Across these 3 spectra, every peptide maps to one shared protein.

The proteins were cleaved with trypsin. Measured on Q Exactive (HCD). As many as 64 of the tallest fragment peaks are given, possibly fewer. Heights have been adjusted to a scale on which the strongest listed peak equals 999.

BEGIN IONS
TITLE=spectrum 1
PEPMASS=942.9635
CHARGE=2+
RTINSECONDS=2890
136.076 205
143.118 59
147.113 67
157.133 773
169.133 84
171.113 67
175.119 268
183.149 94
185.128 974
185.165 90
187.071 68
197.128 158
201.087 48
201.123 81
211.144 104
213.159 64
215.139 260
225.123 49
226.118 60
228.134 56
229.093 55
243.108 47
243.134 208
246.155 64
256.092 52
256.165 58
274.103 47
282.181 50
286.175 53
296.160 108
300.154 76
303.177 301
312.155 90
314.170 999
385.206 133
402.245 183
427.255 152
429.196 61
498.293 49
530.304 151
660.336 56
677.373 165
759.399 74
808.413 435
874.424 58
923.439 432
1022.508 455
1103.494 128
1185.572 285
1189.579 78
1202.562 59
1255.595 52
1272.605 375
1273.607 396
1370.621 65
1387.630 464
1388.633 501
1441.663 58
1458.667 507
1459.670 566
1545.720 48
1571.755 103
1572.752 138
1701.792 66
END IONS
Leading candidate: AIEIADSYVDMFQVGAR (0.99)
Labelled peaks:
ion	m/z
y1	175.12
y2	246.16
y3	303.18
y4	402.25
y5	530.30
y6	677.37
y7	808.41
y8	923.44
y9	1022.51
y10	1185.57
y11	1272.61
y12	1387.63
y13	1458.67
y14	1571.76
b2	185.13
b3	314.17
b4	427.26
b5	498.29
b3-H2O	296.16
a2	157.13
a3	286.18
internal AD	187.07
internal IE-CO	215.14
internal IE-H2O	225.12
internal QV	228.13
internal IE	243.13
internal ADS-H2O	256.09
internal ADS	274.10
internal IAD	300.15
internal EIAD	429.20
Y immonium	136.08
y11 isotope	1273.61
y12 isotope	1388.63
y13 isotope	1459.67
y14 isotope	1572.75

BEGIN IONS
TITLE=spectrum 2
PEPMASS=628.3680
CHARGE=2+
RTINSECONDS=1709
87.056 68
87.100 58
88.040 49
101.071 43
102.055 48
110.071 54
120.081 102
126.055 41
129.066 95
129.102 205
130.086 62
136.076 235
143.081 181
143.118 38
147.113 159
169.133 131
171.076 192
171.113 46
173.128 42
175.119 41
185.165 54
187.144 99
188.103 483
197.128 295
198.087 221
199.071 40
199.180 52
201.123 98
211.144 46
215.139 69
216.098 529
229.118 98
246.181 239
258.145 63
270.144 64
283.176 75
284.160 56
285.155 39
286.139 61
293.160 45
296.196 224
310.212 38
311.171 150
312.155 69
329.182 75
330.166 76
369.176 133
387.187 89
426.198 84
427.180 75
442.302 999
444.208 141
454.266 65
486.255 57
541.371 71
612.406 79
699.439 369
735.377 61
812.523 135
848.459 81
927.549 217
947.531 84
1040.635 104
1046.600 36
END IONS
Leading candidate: NTLDISAVPVVK (0.99)
Labelled peaks:
ion	m/z
y1	147.11
y2	246.18
y4	442.30
y5	541.37
y6	612.41
y7	699.44
y8	812.52
y9	927.55
y10	1040.64
b2	216.10
b3	329.18
b4	444.21
y1-H2O	129.10
y1-NH3	130.09
b2-H2O	198.09
b2-NH3	199.07
b3-H2O	311.17
b3-NH3	312.16
b4-H2O	426.20
b4-NH3	427.18
a1	87.06
a2	188.10
internal AV-CO	143.12
internal VP-CO	169.13
internal AV	171.11
internal IS-CO	173.13
internal TL-CO	187.14
internal VP	197.13
internal IS	201.12
internal TL	215.14
internal LD	229.12
internal SAV	258.15
internal VPV	296.20
internal TLD	330.17
internal DISA	387.19
D immonium	88.04

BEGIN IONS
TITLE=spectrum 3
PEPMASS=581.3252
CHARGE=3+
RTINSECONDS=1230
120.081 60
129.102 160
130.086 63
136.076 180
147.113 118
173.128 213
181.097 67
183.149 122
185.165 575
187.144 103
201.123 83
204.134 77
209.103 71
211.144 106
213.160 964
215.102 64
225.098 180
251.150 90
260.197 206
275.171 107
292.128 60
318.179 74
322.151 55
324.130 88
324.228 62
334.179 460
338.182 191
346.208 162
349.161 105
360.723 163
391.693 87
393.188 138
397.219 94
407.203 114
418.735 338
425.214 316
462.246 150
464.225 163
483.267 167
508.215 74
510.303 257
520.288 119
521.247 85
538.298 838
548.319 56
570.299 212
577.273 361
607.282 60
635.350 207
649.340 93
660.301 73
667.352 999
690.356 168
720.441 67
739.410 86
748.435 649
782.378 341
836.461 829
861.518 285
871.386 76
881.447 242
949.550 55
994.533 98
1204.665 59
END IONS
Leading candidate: SLSHLPIIVDPSHAAGK (0.99)
Labelled peaks:
ion	m/z
y1	147.11
y2	204.13
y3	275.17
y4	346.21
y5	483.27
y6	570.30
y7	667.35
y7 2+	334.18
y8	782.38
y8 2+	391.69
y9	881.45
y10	994.53
y12	1204.67
b2	201.12
b4	425.21
b5	538.30
b6	635.35
b6 2+	318.18
b7	748.44
b8	861.52
y1-H2O	129.10
y1-NH3	130.09
y7-H2O	649.34
b4-H2O	407.20
b5-H2O	520.29
a2	173.13
a4	397.22
a5	510.30
a7	720.44
internal LP-CO	183.15
internal IV-CO	185.17
internal HA	209.10
internal LP	211.14
internal IV	213.16
internal VD	215.10
internal SH	225.10
internal HL	251.15
internal PSH	322.15
internal LPI	324.23
internal LSH	338.18
internal PSHA	393.19
internal PSHAA	464.23
internal PSHAAG	521.25

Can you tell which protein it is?
Phospho-2-dehydro-3-deoxyheptonate aldolase (Cthe_1795, A3DGD7, Acetivibrio thermocellus).

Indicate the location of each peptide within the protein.
AIEIADSYVDMFQVGAR (170-186), NTLDISAVPVVK (248-259), SLSHLPIIVDPSHAAGK (260-276).

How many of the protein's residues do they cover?
The coverage comes to 46 of 341 residues, or 13%.